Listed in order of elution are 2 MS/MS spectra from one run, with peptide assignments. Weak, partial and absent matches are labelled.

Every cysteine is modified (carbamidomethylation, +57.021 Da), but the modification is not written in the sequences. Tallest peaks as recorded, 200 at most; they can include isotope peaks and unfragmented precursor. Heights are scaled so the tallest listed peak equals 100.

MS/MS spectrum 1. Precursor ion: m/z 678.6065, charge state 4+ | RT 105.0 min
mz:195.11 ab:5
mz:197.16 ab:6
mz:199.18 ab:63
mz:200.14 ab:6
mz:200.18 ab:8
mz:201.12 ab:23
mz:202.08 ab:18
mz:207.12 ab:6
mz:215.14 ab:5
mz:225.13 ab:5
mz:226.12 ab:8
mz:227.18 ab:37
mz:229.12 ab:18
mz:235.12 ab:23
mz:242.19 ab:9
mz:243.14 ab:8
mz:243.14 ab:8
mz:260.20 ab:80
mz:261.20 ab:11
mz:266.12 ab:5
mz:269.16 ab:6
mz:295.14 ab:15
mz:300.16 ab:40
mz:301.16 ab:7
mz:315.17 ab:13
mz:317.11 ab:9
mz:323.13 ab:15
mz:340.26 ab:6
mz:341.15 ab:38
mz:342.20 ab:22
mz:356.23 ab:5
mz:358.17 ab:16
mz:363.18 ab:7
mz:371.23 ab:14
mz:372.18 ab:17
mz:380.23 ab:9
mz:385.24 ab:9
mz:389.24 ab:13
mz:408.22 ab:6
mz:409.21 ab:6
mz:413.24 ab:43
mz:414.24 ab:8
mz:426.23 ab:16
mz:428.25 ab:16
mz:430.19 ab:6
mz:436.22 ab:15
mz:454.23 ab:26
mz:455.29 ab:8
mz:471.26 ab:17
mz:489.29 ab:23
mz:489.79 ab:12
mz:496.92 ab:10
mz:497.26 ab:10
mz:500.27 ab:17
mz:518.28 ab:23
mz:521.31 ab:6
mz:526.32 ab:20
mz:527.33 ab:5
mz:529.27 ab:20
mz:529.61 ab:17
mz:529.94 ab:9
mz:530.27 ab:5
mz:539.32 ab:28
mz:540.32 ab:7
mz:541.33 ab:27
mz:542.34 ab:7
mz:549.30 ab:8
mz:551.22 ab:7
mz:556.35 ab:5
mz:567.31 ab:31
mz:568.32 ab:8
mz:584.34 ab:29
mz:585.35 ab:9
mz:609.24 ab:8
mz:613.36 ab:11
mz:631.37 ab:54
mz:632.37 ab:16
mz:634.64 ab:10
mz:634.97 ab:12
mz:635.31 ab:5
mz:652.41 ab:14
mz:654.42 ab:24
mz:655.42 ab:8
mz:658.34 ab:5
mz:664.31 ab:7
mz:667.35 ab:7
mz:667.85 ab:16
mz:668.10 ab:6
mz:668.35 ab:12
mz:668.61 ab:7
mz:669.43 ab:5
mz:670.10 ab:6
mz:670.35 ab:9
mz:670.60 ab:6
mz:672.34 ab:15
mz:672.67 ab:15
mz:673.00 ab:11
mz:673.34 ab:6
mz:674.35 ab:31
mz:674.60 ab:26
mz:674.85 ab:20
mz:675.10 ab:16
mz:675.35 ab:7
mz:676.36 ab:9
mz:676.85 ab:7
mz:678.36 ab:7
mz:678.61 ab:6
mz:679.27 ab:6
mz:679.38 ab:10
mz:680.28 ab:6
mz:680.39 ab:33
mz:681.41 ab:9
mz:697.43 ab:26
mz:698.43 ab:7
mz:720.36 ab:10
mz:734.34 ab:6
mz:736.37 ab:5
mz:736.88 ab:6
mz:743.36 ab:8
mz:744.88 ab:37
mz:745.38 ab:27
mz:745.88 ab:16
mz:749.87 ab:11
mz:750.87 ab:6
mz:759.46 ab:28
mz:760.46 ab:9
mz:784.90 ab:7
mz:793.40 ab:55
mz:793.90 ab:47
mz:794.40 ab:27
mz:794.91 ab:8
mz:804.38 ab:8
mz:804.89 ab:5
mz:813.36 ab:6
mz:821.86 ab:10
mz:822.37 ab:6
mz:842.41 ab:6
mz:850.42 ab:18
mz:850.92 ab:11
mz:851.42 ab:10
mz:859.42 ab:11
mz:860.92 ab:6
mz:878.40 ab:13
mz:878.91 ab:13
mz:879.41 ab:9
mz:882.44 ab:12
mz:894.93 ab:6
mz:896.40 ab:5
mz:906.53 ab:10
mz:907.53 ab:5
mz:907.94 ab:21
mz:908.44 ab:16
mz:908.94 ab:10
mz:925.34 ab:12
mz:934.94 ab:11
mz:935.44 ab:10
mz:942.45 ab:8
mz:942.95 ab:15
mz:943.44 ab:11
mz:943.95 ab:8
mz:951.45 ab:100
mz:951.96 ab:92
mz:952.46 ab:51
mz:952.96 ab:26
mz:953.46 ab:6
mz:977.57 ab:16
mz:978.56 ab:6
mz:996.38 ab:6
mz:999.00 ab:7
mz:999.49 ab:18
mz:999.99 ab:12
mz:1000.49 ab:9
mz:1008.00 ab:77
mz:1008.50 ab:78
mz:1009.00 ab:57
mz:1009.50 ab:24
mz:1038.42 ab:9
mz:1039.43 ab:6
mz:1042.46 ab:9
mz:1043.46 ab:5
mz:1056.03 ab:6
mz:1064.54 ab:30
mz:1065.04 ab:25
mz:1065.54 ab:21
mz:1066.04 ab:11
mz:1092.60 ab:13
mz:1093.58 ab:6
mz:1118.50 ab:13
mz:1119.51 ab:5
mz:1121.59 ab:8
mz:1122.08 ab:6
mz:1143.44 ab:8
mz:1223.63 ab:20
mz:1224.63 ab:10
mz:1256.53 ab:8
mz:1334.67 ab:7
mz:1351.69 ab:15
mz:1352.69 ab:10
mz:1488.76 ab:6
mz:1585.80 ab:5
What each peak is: 260.20 [y2 +IK] | 389.24 [y3 +E] | 518.28 [y4 +E] | 631.37 [y5 +L] | 759.46 [y6 +K] | 380.23 [y6++] | 906.53 [y7 +F] | 977.57 [y8 +A] | 489.29 [y8++] | 1223.63 [y10 +MD] | 1351.69 [y11 +Q] | 496.92 [y12+++ +H] | 1585.80 [y13 +P] | 793.40 [y13++] | 529.27 [y13+++] | 850.42 [y14++ +N] | 907.94 [y15++ +D] | 951.45 [y16++ +S] | 634.64 [y16+++] | 1008.00 [y17++ +I] | 672.34 [y17+++] | 1064.54 [y18++ +I] | 243.14 [b2 +[+43.0058]-KA] | 358.17 [b3 +D] | 471.26 [b4 +L] | 584.34 [b5 +L] | 697.43 [b6 +I] | 242.19 [y2-H2O] | 371.23 [y3-H2O] | 500.27 [y4-H2O] | 613.36 [y5-H2O] | 1334.67 [y11-NH3] | 667.35 [y11-H2O++] | 942.45 [y16-H2O++] | 942.95 [y16-NH3++] | 999.00 [y17-H2O++] | 999.49 [y17-NH3++] | 1056.03 [y18-NH3++] | 225.13 [b2-H2O] | 226.12 [b2-NH3] | 341.15 [b3-NH3] | 454.23 [b4-NH3] | 567.31 [b5-NH3] | 680.39 [b6-NH3] | 736.37 [b13-NH3++] | 859.42 [b15-NH3++] | 894.93 [b16-NH3++] | 556.35 [a5] | 669.43 [a6] | 674.35 [precursor-NH3++++] | 678.61 [precursor++++] | 199.18 [internal LL-CO] | 201.12 [internal IS] | 207.12 [internal PH-CO] | 215.14 [internal LE-CO] | 227.18 [internal LL] | 229.12 [internal DL] | 235.12 [internal PH] | 243.14 [internal LE] | 266.12 [internal HQ] | 300.16 [internal ADL] | 317.11 [internal SDN] | 340.26 [internal LLI] | 342.20 [internal DLL] | 363.18 [internal PHQ] | 372.18 [internal LEE] | 413.24 [internal ADLL] | 430.19 [internal ISDN] | 609.24 [internal PHQMD] | 680.28 [internal PHQMDA] | 200.18 [internal LL-CO isotope] | 261.20 [y2 isotope] | 301.16 [internal ADL isotope] | 414.24 [internal ADLL isotope] | 489.79 [y8++ isotope] | 497.26 [y12+++ isotope] | 529.61 [y13+++ isotope] | 529.94 [y13+++ 2nd isotope] | 530.27 [y13+++ 3rd isotope] | 568.32 [b5-NH3 isotope] | 585.35 [b5 isotope] | 632.37 [y5 isotope] | 634.97 [y16+++ isotope] | 635.31 [y16+++ 2nd isotope] | 672.67 [y17+++ isotope] | 673.00 [y17+++ 2nd isotope] | 673.34 [y17+++ 3rd isotope] | 674.60 [precursor-NH3++++ isotope] | 674.85 [precursor-NH3++++ 2nd isotope] | 675.10 [precursor-NH3++++ 3rd isotope] | 698.43 [b6 isotope] | 736.88 [b13-NH3++ isotope] | 760.46 [y6 isotope] | 793.90 [y13++ isotope] | 794.40 [y13++ 2nd isotope] | 850.92 [y14++ isotope] | 851.42 [y14++ 2nd isotope] | 908.44 [y15++ isotope] | 908.94 [y15++ 2nd isotope] | 951.96 [y16++ isotope] | 952.46 [y16++ 2nd isotope] | 952.96 [y16++ 3rd isotope] | 999.99 [y17-NH3++ isotope] | 1000.49 [y17-NH3++ 2nd isotope] | 1008.50 [y17++ isotope] | 1009.00 [y17++ 2nd isotope] | 1009.50 [y17++ 3rd isotope] | 1065.04 [y18++ isotope] | 1065.54 [y18++ 2nd isotope] | 1066.04 [y18++ 3rd isotope] | 1224.63 [y10 isotope] | 1352.69 [y11 isotope]
Top candidate: [+43.0058]-KADLLIISDNPHQMDAFKLEEIK
Certainty: moderate, 65%
Could also be: K[+43.0058]ADLLIISDNPHQMDAFKLEEIK - very weak, 20%
Measured neutral mass: 2710.397 Da

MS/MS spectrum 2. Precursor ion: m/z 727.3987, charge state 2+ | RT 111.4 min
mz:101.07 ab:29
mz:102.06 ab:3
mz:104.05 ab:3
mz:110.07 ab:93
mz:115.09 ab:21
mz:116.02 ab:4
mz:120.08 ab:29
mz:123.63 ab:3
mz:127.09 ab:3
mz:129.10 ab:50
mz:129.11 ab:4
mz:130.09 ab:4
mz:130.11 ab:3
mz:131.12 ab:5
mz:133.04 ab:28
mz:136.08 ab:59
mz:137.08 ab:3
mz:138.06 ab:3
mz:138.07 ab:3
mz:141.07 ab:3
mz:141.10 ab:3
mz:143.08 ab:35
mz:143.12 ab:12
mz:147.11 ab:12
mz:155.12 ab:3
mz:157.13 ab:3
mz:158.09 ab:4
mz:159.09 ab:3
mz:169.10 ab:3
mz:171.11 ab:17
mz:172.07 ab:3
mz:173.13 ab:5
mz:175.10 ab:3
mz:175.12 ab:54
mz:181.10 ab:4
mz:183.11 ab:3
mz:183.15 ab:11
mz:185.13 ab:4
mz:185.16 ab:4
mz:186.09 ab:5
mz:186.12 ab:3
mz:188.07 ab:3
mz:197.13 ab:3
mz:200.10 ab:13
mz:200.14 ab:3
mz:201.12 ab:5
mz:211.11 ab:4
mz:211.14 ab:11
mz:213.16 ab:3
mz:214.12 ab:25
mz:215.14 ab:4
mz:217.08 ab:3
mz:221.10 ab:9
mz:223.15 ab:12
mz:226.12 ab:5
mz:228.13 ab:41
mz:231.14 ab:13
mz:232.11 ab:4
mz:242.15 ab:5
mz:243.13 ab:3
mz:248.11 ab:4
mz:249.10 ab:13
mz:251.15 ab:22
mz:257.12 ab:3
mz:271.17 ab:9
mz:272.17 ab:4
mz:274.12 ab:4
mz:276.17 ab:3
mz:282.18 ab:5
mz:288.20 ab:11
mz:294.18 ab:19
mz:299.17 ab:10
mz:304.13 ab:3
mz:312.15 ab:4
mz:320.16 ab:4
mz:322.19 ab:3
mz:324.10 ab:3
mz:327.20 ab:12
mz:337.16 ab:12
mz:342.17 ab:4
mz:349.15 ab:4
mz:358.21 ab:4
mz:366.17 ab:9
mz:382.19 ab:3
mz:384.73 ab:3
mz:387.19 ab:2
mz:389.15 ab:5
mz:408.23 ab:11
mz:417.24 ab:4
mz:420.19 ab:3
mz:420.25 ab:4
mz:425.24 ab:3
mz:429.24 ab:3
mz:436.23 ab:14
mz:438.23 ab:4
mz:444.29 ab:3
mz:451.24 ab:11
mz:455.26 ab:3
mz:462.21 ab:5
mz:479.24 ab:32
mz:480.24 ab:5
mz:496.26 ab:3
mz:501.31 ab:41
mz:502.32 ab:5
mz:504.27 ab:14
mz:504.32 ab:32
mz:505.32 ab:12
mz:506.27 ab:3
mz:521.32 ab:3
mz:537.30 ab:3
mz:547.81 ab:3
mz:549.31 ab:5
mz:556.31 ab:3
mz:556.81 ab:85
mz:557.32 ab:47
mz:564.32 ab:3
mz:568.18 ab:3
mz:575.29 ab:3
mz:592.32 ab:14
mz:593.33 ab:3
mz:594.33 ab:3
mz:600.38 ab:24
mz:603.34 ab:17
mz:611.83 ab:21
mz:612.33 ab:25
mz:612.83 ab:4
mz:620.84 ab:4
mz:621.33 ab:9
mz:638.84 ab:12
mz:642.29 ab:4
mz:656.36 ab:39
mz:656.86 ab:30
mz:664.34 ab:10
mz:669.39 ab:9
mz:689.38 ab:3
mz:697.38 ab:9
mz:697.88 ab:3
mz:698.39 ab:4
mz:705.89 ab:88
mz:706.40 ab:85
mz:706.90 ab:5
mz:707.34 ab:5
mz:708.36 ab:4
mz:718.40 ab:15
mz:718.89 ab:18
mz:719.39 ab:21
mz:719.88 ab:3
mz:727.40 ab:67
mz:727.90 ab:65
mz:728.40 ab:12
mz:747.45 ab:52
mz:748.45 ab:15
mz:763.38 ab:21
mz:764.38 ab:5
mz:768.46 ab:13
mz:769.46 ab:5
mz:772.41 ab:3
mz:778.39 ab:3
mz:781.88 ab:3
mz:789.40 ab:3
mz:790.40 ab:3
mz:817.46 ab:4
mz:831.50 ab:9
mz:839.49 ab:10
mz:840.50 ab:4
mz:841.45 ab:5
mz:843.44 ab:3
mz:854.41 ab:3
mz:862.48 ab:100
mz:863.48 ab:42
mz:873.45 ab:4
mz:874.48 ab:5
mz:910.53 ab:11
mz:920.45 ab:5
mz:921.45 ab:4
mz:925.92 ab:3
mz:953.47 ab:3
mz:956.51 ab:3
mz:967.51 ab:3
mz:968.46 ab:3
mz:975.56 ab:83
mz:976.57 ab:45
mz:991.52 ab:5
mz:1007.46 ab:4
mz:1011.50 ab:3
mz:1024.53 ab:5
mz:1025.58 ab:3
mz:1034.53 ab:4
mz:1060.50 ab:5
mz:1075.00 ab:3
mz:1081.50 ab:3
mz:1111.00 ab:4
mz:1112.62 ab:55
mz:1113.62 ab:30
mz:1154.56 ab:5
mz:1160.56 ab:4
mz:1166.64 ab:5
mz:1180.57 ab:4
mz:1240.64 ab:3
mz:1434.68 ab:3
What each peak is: 175.12 [y1 +R] | 288.20 [y2 +L] | 444.29 [y4 +GV] | 501.31 [y5 +G] | 600.38 [y6 +V] | 747.45 [y7 +F] | 862.48 [y8 +D] | 975.56 [y9 +L] | 1112.62 [y10 +H] | 556.81 [y10++] | 620.84 [y11++ +Q] | 656.36 [y12++ +A] | 143.08 [b1 +[+43.0058]-V] | 214.12 [b2 +A] | 342.17 [b3 +Q] | 479.24 [b4 +H] | 592.32 [b5 +L] | 707.34 [b6 +D] | 854.41 [b7 +F] | 953.47 [b8 +V] | 158.09 [y1-NH3] | 271.17 [y2-NH3] | 547.81 [y10-H2O++] | 611.83 [y11-H2O++] | 612.33 [y11-NH3++] | 462.21 [b4-NH3] | 575.29 [b5-NH3] | 115.09 [a1] | 186.12 [a2] | 451.24 [a4] | 564.32 [a5] | 718.89 [precursor-NH3++] | 727.40 [precursor++] | 185.16 [internal VL-CO] | 200.10 [internal AQ] | 213.16 [internal VL] | 223.15 [internal HL-CO] | 251.15 [internal HL] | 327.20 [internal GGVL] | 337.16 [internal AQH] | 366.17 [internal HLD] | 101.07 [imm Q] | 110.07 [imm H] | 120.08 [imm F] | 480.24 [b4 isotope] | 502.32 [y5 isotope] | 557.32 [y10++ isotope] | 612.83 [y11-NH3++ isotope] | 656.86 [y12++ isotope] | 719.39 [precursor-NH3++ isotope] | 727.90 [precursor++ isotope] | 728.40 [precursor++ 2nd isotope] | 748.45 [y7 isotope] | 863.48 [y8 isotope] | 976.57 [y9 isotope] | 1113.62 [y10 isotope]
Top candidate: [+43.0058]-VAQHLDFVGGVLR
Certainty: strong, 90%
Theoretical neutral mass: 1452.7837 Da
Intensity explained: 56%
Species: Nematostella vectensis
Measured neutral mass: 1452.783 Da

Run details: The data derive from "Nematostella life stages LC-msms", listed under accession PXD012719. Sample source (organism): Nematostella vectensis. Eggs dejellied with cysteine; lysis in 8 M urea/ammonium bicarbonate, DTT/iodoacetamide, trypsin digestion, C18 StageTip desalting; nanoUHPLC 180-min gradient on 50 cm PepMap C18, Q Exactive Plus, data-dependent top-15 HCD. Digestion was done with trypsin. Ion dissociation was performed by HCD.